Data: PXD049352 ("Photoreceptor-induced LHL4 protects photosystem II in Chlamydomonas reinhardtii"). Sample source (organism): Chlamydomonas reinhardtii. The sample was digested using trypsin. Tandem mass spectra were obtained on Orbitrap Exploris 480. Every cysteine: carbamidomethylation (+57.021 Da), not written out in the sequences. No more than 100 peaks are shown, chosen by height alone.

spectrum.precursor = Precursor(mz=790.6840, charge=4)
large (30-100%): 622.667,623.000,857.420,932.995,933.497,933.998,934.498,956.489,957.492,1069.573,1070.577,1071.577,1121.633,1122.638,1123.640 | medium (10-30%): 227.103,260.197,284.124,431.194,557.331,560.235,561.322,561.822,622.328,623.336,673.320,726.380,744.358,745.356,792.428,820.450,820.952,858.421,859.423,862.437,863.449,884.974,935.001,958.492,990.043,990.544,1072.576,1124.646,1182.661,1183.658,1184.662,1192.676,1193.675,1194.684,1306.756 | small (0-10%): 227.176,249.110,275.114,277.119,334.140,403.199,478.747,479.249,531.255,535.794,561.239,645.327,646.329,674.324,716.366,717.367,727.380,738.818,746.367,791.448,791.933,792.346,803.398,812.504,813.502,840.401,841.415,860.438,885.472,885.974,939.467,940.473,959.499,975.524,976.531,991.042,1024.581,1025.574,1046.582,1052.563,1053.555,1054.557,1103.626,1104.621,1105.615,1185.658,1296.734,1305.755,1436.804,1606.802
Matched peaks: -
Match: unidentified
Precursor neutral mass: 3158.707 Da